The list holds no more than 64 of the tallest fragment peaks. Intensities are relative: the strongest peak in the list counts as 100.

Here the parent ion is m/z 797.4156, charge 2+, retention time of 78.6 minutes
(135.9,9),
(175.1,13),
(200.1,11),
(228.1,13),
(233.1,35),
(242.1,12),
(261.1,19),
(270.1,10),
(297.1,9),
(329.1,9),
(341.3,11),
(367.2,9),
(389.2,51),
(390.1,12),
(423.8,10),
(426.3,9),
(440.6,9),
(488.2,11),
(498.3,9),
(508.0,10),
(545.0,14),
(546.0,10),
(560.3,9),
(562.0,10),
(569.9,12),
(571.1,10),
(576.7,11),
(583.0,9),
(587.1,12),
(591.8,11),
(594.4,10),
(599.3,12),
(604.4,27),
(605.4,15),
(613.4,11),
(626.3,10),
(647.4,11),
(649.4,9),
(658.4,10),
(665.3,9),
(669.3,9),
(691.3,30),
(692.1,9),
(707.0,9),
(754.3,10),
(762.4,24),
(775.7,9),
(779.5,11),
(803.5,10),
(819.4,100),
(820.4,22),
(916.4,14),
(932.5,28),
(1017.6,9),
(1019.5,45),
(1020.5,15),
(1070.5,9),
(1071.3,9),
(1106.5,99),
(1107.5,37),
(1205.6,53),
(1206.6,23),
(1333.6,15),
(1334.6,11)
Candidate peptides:
* FIQVSSLGASPASSSR (99%)
Mods: none
Error: +0.5 ppm
Intensity explained: 61%
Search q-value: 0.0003
Protein: NAD-dependent epimerase/dehydratase domain-containing protein (LOC101245288, A0A3Q7I365)
Organism: Solanum lycopersicum
Precursor neutral mass: 1592.817 Da
Explained peaks: y1 (175.1), a2 (233.1), b2 (261.1), b3 (389.2), b3+i (390.1), b4 (488.2), y6 (604.4), y7 (691.3), y7+i (692.1), y8 (762.4), y9 (819.4), y9+i (820.4), y10 (932.5), y11 (1019.5), y11+i (1020.5), b11-NH3 (1070.5), y12 (1106.5), y12+i (1107.5), y13 (1205.6), y13+i (1206.6), y14 (1333.6), y14+i (1334.6)

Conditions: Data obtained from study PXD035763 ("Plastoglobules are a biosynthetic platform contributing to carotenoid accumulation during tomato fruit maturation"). Sample: Solanum lycopersicum. Conditions of this sample: strain: Micro-Tom; material: fruit plastoglobules. Protease used: trypsin. Spectra from Orbitrap Exploris 480. Fragment masses are of low resolution, good to about 0.5 m/z.